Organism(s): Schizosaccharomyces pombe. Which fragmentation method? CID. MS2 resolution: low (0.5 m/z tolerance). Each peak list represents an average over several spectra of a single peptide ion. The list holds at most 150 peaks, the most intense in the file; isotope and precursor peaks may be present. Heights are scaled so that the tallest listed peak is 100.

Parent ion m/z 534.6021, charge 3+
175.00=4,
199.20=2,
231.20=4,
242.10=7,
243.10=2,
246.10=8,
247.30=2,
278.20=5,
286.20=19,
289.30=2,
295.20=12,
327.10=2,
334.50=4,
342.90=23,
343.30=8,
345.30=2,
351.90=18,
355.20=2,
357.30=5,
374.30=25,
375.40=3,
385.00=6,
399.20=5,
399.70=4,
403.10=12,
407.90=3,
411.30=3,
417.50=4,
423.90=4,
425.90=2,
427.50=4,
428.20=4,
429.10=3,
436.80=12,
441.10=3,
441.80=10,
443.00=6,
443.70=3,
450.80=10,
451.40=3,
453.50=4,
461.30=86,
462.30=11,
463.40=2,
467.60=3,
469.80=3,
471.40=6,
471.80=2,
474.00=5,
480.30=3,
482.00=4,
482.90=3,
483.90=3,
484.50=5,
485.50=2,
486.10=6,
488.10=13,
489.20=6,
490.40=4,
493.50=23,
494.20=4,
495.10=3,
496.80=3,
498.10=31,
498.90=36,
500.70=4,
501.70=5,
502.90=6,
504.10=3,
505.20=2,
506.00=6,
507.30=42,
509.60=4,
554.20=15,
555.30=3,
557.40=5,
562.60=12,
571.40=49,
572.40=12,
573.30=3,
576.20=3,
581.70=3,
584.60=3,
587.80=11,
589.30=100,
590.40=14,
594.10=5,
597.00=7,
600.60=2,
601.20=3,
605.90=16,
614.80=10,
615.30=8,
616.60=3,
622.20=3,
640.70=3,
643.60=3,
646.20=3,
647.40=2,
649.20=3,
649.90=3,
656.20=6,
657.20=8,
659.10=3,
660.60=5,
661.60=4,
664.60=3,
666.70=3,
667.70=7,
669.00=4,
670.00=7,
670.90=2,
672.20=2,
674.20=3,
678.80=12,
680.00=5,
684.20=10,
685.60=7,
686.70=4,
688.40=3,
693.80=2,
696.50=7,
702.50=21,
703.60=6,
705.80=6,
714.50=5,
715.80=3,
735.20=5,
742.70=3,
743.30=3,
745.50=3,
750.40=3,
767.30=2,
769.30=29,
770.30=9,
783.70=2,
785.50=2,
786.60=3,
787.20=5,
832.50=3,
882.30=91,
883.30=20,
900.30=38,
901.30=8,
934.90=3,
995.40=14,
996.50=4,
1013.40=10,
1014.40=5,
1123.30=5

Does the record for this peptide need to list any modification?
None.

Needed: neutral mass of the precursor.
By the relation M = (m/z − 1.00728) × 3, M is 1600.784 Da.

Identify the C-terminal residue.
Arginine, symbol R.

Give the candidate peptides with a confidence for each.
EYEHDLLLQSQAR
Posterior probability: 0.99

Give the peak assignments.
589.30 y5, 461.30 y4, 571.40 b9^2+, 507.30 b8^2+, 374.30 y3, 342.90 y6-H2O^2+, 702.50 y6, 351.90 y6^2+, 605.90 b10-H2O^2+, 590.40 y5 M+1, 295.20 y5^2+, 678.80 b11^2+, 462.30 y4 M+1, 614.80 b10^2+, 441.80 b7-H2O^2+, 1013.40 b8, 450.80 b7^2+, 246.10 y2, 703.60 y6 M+1, 1014.40 b8 M+1, 375.40 y3 M+1, 674.20 b5